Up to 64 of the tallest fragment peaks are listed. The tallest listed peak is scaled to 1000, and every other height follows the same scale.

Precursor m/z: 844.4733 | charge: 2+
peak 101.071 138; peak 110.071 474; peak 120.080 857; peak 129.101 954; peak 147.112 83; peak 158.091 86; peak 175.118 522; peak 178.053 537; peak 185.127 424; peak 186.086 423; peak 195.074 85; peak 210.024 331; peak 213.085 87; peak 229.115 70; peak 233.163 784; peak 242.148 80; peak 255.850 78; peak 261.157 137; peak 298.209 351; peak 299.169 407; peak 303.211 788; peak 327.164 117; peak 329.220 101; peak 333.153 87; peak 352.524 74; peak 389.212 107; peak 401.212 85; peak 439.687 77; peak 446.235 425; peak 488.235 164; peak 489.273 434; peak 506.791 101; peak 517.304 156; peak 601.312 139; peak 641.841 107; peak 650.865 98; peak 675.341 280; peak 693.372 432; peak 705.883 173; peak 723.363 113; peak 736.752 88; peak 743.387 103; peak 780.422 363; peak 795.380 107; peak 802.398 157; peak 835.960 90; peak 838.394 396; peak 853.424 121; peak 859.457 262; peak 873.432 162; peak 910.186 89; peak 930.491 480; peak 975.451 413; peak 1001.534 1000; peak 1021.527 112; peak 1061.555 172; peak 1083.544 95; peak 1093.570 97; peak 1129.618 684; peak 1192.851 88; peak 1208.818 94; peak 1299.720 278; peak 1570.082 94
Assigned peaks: immonium Q 101.071, immonium F 120.080, y1-18 129.101, y1 147.112, internal QG-28 158.091, internal QG 186.086, internal VE 229.115, a2 233.163, internal IQ 242.148, b2 261.157, internal IQG 299.169, y2 303.211, b3 389.212, y3-17 401.212, b4 446.235, y4 517.304, b13^2+ 693.372, y13-17^2+ 705.883, precursor-17^2+ 835.960, y7 859.457, y8 930.491, y9 1001.534, y10 1129.618, y12 1299.720
Candidates:
- FIQGLKAANVEVDRK (confident)
Precursor mass error: -5.7 ppm
Share of listed intensity explained: 54%
Precursor neutral mass: 1686.932 Da

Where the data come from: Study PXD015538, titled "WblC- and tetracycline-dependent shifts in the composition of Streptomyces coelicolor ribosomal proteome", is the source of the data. The sample was obtained from Streptomyces coelicolor A3(2). Sample details: strain: A3(2); material: 70S ribosome fraction; genotype: wblC deletion mutant; treatment: tetracycline; dose: 0.25 µg/ml; time: 2 h. Digestion: trypsin. Acquired on Q Exactive with HCD.